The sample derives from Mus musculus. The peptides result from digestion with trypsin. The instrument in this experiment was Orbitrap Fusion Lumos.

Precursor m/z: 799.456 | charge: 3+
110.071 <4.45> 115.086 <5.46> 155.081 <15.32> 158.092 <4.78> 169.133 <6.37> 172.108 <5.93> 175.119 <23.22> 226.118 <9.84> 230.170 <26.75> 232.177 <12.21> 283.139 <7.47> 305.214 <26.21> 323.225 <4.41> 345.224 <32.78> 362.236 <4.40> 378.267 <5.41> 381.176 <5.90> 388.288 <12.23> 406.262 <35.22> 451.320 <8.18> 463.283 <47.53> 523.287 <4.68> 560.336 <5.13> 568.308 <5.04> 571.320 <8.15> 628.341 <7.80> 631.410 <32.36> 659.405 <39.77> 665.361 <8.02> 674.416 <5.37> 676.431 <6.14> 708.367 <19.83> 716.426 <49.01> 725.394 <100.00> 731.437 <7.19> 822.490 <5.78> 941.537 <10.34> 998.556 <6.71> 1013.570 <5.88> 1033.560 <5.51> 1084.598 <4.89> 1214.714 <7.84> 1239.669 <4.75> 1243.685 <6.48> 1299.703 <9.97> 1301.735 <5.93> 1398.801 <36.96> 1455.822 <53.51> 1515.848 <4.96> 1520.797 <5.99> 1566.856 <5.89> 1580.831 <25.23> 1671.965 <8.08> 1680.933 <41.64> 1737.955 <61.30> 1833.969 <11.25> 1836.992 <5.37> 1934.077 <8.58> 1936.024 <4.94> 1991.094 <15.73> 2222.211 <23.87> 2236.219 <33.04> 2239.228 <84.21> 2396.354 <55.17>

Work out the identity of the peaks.
y1 175.119, y3 345.224, y5 571.320, y6 628.341, y7 725.394, y9 1214.714, y11 1398.801, y12 1455.822, y14 1680.933, y15 1737.955, y17 1934.077, y18 1991.094, b1 406.262, b2 463.283, b3 560.336, b4 659.405, b5 716.426, b7 941.537, b8 998.556, b11 1239.669, b12 1671.965, y1-NH3 158.092, y7-NH3 708.367, y13-NH3 1566.856, a1 378.267, a4 631.410, p 2396.354, internal GP 155.081, internal PQ 226.118, internal GPQ 283.139, internal PGPE 381.176, internal PSGK(+304.21) 674.416, tag ion 305.214

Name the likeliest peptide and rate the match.
(+304.21)-TGPVGPQGPSGK(+304.21)PGPEGLR - 99%

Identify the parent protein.
Collagen alpha-1(XI) chain (Col11a1, Q61245), residues 1390 to 1408.

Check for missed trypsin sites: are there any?
No.